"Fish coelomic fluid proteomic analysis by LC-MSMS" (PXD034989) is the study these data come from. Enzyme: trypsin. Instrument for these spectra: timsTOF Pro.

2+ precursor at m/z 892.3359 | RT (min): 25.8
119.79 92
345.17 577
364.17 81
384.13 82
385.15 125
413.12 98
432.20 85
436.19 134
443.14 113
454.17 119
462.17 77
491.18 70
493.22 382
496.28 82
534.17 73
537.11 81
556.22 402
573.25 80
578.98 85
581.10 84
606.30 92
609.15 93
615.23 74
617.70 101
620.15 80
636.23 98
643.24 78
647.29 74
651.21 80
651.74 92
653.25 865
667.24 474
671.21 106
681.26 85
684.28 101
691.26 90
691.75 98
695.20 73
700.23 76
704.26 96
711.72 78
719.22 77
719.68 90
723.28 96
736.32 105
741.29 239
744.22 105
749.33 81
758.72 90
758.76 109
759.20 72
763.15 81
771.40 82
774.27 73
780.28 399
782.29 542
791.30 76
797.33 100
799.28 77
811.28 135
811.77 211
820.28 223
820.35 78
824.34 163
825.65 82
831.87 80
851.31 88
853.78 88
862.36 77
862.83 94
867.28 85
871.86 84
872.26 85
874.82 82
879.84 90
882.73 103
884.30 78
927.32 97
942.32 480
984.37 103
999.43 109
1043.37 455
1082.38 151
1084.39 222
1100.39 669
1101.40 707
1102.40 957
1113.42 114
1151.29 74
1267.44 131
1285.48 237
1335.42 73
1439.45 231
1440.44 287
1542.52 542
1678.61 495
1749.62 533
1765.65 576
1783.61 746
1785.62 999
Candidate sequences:
* [Gln->pyro-Glu]-QIC[Carbamidomethyl]NGQGTC[Carbamidomethyl]EC[Carbamidomethyl]GTC[Carbamidomethyl]R (confidence 0.99)
Modifications: cyclisation to pyroglutamate on the N-terminus, carbamidomethylation on C3, carbamidomethylation on C9, carbamidomethylation on C11 and carbamidomethylation on C14
Elemental formula: C65H106N24O27S4
Error: +1.7 ppm
Intensity explained: 44%
Cleavages seen: 11 of 14
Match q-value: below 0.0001
Precursor neutral mass: 1782.657 Da
Peak labels: 436.19 y3+, 493.22 y4+, 653.25 y5+, 782.29 y6+, 942.32 y7+, 1043.37 y8+, 1100.39 y9+, 1285.48 y11+, 643.24 y11++, 780.28 y13++, 385.15 b3+, 556.22 b5+, 684.28 b6+, 741.29 b7+, 636.23 y5-NH3+, 1082.38 y9-H2O+, 691.26 y12-H2O++, 691.75 y12-NH3++, 1542.52 y13-NH3+, 667.24 b6-NH3+, 723.28 b7-H2O+, 824.34 b8-H2O+, 984.37 b9-H2O+, 1101.40 y9+ isotope, 1102.40 y9+ 2nd isotope